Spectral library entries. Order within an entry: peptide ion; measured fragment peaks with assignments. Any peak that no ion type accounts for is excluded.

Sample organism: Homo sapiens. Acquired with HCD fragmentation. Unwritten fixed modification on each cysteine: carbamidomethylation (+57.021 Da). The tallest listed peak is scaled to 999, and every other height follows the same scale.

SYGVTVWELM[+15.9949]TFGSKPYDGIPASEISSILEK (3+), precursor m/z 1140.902
141.103	49	internal PA-CO
159.092	95	imm. W
169.097	65	internal PA
201.123	68	internal VT
223.108	261	a2
251.102	185	b2
258.144	136	y2-H2O
276.155	49	y2
308.124	380	b3
376.148	62	internal PYD
379.198	105	a4
385.171	109	internal PASE
389.239	119	y3
407.194	75	b4
433.172	51	internal PYDG
490.228	168	b5-H2O
498.256	88	internal PASEI
502.323	48	y4
508.241	72	b5
546.253	52	internal PYDGI
585.286	63	internal PASEIS
587.321	188	y11 2+
589.295	87	b6-H2O
676.390	178	y6
789.475	103	y7
1005.546	168	y9
1076.578	86	y10
1173.636	999	y11
1250.149	51	y23 2+
1314.659	59	y24 2+
1343.750	180	y13
1375.704	95	y25-CH4SO 2+
1407.696	118	y25 2+
1458.772	74	y14
1507.746	69	y27 2+
1718.883	253	y16
1991.025	57	y19
Match probability: 99%

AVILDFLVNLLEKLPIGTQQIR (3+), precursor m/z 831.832
171.113	163	b2
175.119	28	y1
199.180	48	internal IL-CO
214.119	38	internal VN
227.175	51	internal IL
240.134	55	internal EK-H2O
258.145	33	internal EK
284.197	249	b3
342.202	55	internal ILD
376.187	62	internal LDF
397.284	38	b4
456.767	70	y8 2+
544.314	29	y4
685.356	26	y6-NH3
702.388	191	y6
815.471	59	y7
912.526	999	y8
991.596	104	y17 2+
1025.611	118	y9
1049.115	129	y18 2+
1097.140	54	y19-NH3 2+
1098.660	42	b10
1105.652	159	y19 2+
1162.189	57	y20 2+
Match probability: 99%

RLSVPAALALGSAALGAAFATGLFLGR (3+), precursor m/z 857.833
120.081	226	imm. F
169.097	107	internal PA
173.128	82	internal LS-CO
175.119	81	y1
201.123	89	internal LS
232.139	317	y2
240.133	257	internal PAA
345.224	121	y3
353.218	96	internal PAAL
404.753	314	b8 2+
424.257	93	internal PAALA
440.273	734	b9 2+
492.292	273	y4
496.815	518	b10 2+
525.327	427	b11 2+
559.836	352	b12-H2O 2+
595.354	551	b13-H2O 2+
605.379	84	y5
630.874	260	b14-H2O 2+
639.879	345	b14 2+
662.400	479	y6
695.419	310	b7
763.441	500	y7
808.498	214	b8
834.481	552	y8
879.538	644	b9
981.549	737	y9
992.619	250	b10
1052.596	693	y10
1123.630	324	y11
1180.648	999	y12
1278.749	244	b14
1293.734	323	y13
1364.774	133	y14
Match probability: 99%